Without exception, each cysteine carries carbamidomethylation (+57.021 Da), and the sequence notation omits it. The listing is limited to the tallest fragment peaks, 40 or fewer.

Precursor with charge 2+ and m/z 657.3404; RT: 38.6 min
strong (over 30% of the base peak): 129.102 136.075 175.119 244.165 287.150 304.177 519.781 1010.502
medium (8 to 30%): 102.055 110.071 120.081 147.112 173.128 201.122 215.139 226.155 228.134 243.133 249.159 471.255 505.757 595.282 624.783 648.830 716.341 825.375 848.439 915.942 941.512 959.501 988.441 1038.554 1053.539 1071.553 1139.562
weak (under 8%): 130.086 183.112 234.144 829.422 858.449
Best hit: FRPSNFVYQR
Conf.: 90%
Calculated mass: 1312.6677 Da
Error: -1.1 ppm
Bond coverage: 3 of 9
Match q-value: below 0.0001
Measured neutral mass: 1312.666 Da
Stretches of unproven order: F1-R2, P3-V7, Y8-Q9
Annotated peaks:
120.081  F immonium
136.075  Y immonium
175.119  y1
287.150  b2-NH3
304.177  b2
505.757  y8++
648.830  parent-NH3++
848.439  b7
1010.502  y8
1139.562  b9

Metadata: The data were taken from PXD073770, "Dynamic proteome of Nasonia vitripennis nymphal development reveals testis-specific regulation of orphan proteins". The sample was taken from Nasonia vitripennis. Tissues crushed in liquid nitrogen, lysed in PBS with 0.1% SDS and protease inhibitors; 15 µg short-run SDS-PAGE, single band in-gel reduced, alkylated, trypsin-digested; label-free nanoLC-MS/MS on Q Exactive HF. Digestion: trypsin. The experiment used Q Exactive HF as its mass spectrometer.